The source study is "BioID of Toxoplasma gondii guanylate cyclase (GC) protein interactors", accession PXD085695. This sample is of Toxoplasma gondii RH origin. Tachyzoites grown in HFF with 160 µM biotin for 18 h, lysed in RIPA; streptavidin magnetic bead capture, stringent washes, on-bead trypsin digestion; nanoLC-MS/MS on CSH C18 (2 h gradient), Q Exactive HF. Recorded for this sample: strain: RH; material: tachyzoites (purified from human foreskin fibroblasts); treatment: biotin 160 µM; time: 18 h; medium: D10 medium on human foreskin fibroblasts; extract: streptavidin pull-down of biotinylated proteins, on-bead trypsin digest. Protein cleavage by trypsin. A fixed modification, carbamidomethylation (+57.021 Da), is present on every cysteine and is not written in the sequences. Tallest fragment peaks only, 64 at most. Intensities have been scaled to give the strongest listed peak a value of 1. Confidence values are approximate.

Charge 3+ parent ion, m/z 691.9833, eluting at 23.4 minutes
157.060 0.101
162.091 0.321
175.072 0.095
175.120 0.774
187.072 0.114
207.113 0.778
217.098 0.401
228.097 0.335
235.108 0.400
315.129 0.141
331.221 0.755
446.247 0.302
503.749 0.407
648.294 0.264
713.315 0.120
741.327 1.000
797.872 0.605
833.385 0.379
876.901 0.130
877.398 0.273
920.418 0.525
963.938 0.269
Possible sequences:
1. FSSSALGESSDKTESDDRR | 99%
Modified residues: none | Elemental formula: C82H132N26O37 | Calculated monoisotopic mass: 2072.9247 Da | Precursor mass error: +1.6 ppm | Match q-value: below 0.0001 | Measured neutral mass: 2072.928 Da | Order not shown by the fragments: G7-D11, K12-D16
Annotated peaks: internal-SS-18 157.060, internal-SS 175.072, y1 175.120, internal-GE 187.072, a2 207.113, b2-18 217.098, b2 235.108, y2 331.221, y3 446.247, y8(2+) 503.749, y13(2+) 741.327, y14(2+) 797.872, y15(2+) 833.385, y16(2+) 876.901, y16(2+) iso1 877.398, y17(2+) 920.418, y18(2+) 963.938